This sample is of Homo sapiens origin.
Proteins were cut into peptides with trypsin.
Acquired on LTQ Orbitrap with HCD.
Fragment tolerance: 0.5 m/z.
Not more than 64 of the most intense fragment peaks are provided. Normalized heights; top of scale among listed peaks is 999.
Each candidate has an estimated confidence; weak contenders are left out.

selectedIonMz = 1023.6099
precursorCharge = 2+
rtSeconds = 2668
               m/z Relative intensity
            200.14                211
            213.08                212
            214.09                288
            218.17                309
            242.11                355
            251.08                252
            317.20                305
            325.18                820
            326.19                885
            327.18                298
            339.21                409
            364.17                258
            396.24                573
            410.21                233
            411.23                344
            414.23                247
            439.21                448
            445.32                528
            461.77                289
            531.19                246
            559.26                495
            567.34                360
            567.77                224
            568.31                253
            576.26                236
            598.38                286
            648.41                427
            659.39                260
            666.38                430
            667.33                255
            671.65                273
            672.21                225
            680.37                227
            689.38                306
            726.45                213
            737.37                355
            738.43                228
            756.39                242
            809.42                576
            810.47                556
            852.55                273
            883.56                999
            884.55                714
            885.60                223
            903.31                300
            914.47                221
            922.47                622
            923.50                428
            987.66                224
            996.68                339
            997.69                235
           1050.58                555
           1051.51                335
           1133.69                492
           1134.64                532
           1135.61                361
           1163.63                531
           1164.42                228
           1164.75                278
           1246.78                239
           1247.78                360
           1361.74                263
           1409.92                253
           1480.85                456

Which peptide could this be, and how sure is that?
GLAPVQAYLHIPDIIKVAK (99%)

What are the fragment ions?
883.56 = y8; 884.55 = y8 13C; 1050.58 = b10; 1163.63 = b11; 445.32 = y4; 1133.69 = y10; 1480.85 = y13; 339.21 = b4; 567.34 = y10++; 242.11 = b3; 996.68 = y9; 1051.51 = b10 13C; 218.17 = y2; 317.20 = y3; 903.31 = y16++; 214.09 = a3; 671.65 = y6; 1409.92 = y12; 1246.78 = y11; 997.69 = y9 13C; 410.21 = a5; 200.14 = y2-H2O

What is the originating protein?
Pyruvate carboxylase, mitochondrial (PC, P11498), residues 89 to 107.